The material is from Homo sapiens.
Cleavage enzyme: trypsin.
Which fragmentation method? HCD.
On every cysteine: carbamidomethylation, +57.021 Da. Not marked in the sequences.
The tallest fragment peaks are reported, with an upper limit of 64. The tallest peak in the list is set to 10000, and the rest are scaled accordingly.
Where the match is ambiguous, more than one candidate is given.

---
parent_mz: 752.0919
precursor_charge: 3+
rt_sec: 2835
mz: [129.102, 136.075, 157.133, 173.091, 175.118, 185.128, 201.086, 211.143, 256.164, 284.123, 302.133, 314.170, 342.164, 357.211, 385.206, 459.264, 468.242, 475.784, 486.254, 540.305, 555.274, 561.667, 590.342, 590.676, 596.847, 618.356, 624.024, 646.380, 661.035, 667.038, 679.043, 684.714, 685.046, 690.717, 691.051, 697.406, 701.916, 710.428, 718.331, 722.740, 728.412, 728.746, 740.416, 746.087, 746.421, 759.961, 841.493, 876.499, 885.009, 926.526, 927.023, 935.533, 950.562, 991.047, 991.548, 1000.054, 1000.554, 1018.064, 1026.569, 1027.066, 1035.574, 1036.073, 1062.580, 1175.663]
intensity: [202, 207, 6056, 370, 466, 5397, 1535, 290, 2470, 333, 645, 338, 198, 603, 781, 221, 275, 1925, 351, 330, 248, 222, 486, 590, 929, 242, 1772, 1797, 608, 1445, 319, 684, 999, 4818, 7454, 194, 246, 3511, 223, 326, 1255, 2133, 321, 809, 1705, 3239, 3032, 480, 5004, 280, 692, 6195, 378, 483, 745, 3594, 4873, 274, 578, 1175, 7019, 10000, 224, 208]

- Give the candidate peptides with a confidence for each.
  ALAETSYVKVLEHVVRVNAR
Chance of being right: 0.99

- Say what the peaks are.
  immonium Y = 136.075, a2 = 157.133, internal AE-CO = 173.091, y1 = 175.118, b2 = 185.128, internal AE = 201.086, b3 = 256.164, internal AET-H2O = 284.123, internal AET = 302.133, internal LAE = 314.170, a4 = 357.211, b4 = 385.206, y4 = 459.264, b5-H2O = 468.242, y8++ = 475.784, b5 = 486.254, y9++ = 540.305, b6-H2O = 555.274, y10++ = 596.847, y11++ = 646.380, y17+++ = 667.038, y18+++ = 690.717, y18+++ 13C = 691.051, y6-NH3 = 697.406, y12-NH3++ = 701.916, y12++ = 710.428, b7-H2O = 718.331, y19+++ = 728.412, y19+++ 13C = 728.746, p-H2O+++ = 746.087, p-NH3+++ = 746.421, y13++ = 759.961, y14++ = 841.493, y15-NH3++ = 876.499, y15++ = 885.009, y16-H2O++ = 926.526, y16-NH3++ = 927.023, y16++ = 935.533, y8 = 950.562, y17-H2O++ = 991.047, y17-NH3++ = 991.548, y17++ = 1000.054, y17++ 13C = 1000.554, y18-H2O++ = 1026.569, y18-NH3++ = 1027.066, y18++ = 1035.574, y18++ 13C = 1036.073, b10 = 1062.580, b11 = 1175.663